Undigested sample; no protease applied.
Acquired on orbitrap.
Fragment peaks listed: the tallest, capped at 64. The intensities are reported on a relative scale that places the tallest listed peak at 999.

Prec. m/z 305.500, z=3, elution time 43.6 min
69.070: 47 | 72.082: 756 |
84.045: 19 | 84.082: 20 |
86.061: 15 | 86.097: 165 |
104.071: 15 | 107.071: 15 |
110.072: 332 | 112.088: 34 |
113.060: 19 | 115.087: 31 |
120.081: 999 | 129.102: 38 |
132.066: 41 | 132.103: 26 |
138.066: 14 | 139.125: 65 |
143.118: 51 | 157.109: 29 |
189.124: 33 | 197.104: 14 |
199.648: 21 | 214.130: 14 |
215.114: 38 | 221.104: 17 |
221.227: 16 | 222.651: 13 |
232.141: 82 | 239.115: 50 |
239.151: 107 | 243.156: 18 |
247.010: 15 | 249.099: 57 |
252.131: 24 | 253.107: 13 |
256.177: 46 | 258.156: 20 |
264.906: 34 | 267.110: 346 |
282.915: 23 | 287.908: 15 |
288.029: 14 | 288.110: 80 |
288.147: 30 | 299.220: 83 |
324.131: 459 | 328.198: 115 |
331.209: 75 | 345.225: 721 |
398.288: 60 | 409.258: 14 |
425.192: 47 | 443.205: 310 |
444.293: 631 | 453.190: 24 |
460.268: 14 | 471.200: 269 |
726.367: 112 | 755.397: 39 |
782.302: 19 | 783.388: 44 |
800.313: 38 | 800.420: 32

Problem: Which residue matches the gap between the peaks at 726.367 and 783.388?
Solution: The gap is 57.021, which matches glycine (G), residue mass 57.021.

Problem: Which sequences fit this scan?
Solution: HEGFVRGI, 99%

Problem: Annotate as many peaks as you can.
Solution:
- immonium V, 72.082
- immonium E-H2O, 84.045
- immonium L/I, 86.097
- immonium H, 110.072
- immonium R-NH3, 112.088
- immonium F, 120.081
- y1, 132.103
- y2, 189.124
- int RG, 214.130
- y4++, 222.651
- a2, 239.115
- b2-H2O, 249.099
- int VR, 256.177
- b2, 267.110
- b3, 324.131
- y3-NH3, 328.198
- y3, 345.225
- a4, 443.205
- y4, 444.293
- b4-H2O, 453.190
- int GFVR, 460.268
- b4, 471.200
- b6, 726.367
- a7, 755.397
- b7, 783.388